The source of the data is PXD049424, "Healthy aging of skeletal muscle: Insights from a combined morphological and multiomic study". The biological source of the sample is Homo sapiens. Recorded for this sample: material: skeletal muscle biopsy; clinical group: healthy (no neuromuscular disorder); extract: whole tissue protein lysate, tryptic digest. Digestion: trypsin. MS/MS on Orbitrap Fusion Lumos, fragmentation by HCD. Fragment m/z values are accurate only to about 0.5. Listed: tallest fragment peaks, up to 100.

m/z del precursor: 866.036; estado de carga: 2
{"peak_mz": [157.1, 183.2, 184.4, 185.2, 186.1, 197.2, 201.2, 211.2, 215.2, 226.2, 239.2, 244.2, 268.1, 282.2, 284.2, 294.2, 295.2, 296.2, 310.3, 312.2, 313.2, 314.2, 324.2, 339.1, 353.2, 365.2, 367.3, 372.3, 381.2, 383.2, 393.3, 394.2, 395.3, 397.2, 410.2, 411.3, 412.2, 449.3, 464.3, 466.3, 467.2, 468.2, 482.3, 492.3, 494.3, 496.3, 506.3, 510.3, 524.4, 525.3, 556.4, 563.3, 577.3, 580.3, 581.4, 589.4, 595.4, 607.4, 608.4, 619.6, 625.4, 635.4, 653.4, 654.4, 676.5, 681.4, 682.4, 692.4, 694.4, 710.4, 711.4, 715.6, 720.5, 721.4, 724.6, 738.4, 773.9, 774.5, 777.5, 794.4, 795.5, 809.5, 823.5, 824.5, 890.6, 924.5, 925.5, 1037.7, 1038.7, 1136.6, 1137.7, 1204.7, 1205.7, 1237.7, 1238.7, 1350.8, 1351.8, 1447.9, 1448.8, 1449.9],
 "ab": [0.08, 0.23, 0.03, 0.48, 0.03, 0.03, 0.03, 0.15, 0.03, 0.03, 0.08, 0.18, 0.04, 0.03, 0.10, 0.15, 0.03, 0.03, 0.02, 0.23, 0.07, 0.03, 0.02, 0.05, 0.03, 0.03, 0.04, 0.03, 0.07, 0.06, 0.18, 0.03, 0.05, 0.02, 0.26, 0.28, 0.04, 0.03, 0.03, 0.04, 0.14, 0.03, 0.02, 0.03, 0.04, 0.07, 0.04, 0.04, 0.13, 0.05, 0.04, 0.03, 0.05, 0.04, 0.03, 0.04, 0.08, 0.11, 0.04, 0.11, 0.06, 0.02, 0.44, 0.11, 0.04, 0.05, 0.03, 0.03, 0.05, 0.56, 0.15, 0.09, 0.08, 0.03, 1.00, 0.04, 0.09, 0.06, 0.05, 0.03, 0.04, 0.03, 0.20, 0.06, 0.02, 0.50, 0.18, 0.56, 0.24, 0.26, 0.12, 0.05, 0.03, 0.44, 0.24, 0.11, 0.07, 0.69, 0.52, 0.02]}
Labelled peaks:
y2	244.2
y3	372.3
y5	556.4
y6	653.4
y7	710.4
y8	823.5
y9	924.5
y10	1037.7
y11	1136.6
y12	1237.7
y12^2	619.6
y13	1350.8
y14	1447.9
y14^2	724.6
y15^2	773.9
y16^2	809.5
b2	185.2
b3	284.2
b4	381.2
b5	494.3
b6	595.4
b7	694.4
y2-H2O	226.2
y6-H2O	635.4
y7-H2O	692.4
y14-H2O^2	715.6
b6-H2O	577.3
b7-H2O	676.5
b9-H2O	890.6
a2	157.1
a4	353.2
a5	466.3
y6 iso1	654.4
y7 iso1	711.4
y8 iso1	824.5
y9 iso1	925.5
y10 iso1	1038.7
y11 iso1	1137.7
y12 iso1	1238.7
y13 iso1	1351.8
y14 iso1	1448.8
Candidate: IAVPITVITLGPPSKPK (highly likely, 90%)
Theoretical neutral mass: 1730.0706 Da; Share of listed intensity explained: 68%; Bond coverage: 14 of 16; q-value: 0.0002; Order not shown by the fragments: P13-S14, P16-K17